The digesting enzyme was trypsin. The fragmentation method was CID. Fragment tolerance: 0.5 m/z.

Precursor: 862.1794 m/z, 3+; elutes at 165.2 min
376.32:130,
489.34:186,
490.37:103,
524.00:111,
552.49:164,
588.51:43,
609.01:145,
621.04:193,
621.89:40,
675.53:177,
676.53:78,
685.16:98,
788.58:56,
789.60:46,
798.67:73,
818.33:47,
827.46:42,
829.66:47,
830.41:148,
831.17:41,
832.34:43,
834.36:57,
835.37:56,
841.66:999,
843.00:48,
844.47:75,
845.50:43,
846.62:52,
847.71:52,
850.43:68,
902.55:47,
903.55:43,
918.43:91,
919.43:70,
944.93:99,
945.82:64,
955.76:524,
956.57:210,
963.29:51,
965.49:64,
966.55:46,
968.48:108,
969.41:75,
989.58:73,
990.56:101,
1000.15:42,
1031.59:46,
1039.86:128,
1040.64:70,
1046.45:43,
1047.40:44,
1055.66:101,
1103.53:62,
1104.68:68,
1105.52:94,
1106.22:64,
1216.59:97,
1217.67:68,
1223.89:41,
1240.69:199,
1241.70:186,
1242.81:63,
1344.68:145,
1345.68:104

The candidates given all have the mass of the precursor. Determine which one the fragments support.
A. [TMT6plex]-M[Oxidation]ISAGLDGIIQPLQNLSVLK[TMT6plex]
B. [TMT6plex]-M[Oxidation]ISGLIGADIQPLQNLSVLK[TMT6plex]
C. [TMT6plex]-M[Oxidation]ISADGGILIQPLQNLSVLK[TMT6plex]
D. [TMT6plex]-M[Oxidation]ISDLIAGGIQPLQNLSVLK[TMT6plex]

Best fit: D

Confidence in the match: 99%
Annotated peaks: 376.32 = y1, 489.34 = y2, 524.00 = b8²⁺, 552.49 = b9²⁺, 588.51 = y3, 609.01 = b10²⁺, 621.04 = y9²⁺, 675.53 = y4, 676.53 = y4 iso1, 685.16 = y10²⁺, 788.58 = y5, 798.67 = y13²⁺, 841.66 = b14²⁺, 902.55 = y6, 918.43 = b6, 955.76 = b16²⁺, 989.58 = b7, 1046.45 = b8, 1103.53 = b9, 1104.68 = y19²⁺, 1105.52 = b19²⁺, 1216.59 = b10, 1217.67 = b10 iso1, 1240.69 = y9, 1241.70 = y9 iso1, 1344.68 = b11, 1345.68 = b11 iso1